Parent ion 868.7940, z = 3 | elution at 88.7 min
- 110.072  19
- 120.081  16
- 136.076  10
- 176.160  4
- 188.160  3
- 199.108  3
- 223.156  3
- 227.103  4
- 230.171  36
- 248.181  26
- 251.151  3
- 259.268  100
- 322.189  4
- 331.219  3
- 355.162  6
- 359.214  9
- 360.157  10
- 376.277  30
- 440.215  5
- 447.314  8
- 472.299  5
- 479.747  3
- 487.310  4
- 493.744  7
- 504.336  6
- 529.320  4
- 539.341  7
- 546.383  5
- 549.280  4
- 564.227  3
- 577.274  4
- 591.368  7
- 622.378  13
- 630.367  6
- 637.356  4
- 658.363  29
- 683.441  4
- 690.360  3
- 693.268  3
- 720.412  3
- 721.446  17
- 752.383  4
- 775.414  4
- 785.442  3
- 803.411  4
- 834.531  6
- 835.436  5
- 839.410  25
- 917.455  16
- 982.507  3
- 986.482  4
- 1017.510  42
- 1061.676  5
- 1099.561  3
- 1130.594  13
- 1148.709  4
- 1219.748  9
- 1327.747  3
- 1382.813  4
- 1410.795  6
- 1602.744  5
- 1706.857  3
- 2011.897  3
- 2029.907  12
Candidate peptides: {"[TMT6plex]-EHDIDFLLAVGGGSVIDC[Carbamidomethyl]TK[TMT6plex]": 0.90}
Modified residues: a TMT 6/10/11-plex tag on the N-terminus, carbamidomethylation on C18 and a TMT 6/10/11-plex tag on K20; Molecular formula: C109[13C]8H188N26[15N]2O36S; Precursor error: -2.7 ppm; Intensity explained: 25%; Protein: Probable NADH-dependent butanol dehydrogenase 2 (yugK, O05240); Protein positions: 86-105; Protein's organism: Bacillus subtilis; Observed mass: 2603.360 Da
Assigned peaks:
110.072: imm(H)
120.081: imm(F)
230.171: intact tag
331.219: a1
359.214: b1
376.277: y1
493.744: b6^2
637.356: y3
752.383: y4
839.410: b5
986.482: b6
1099.561: b7

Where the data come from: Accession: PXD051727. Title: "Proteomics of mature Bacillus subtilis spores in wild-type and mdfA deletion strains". Sample source (organism): Bacillus subtilis PY79. Recorded for this sample: strain: PY79; material: mature spores; extract: high pH reversed-phase peptide fraction; fraction: 4. Enzyme used for proteolysis: trypsin. Mass spectrometer used: Orbitrap Fusion.